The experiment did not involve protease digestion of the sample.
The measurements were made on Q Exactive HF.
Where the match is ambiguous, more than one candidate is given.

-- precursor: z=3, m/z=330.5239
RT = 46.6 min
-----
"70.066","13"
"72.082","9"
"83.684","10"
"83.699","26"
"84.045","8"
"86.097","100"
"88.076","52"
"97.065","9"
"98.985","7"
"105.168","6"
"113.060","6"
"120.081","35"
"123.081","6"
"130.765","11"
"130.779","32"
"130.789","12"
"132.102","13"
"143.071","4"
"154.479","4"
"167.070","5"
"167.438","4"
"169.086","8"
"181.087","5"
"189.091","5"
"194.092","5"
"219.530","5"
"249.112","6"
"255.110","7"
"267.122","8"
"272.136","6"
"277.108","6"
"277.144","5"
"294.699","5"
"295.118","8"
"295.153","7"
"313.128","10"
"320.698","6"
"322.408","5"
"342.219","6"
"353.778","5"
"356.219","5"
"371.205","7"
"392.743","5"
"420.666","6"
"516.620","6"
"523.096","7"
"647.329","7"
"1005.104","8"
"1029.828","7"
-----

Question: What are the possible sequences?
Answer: DRVLRAM[+15.9949]L
How sure: confident
Lower-ranked matches: none close

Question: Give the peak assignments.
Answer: 72.082 = imm(V), 86.097 = imm(L/I), 132.102 = y1, 255.110 = b2-NH3, 272.136 = b2, 320.698 = b5^2+, 356.219 = b6^2+, 371.205 = b3

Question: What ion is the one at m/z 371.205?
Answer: m/z 371.205 is b3: the first 3 residues (DRV), charge 1+.

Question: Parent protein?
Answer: G1/S-specific cyclin-D1 (CCND1, P24385), residues 25 to 32.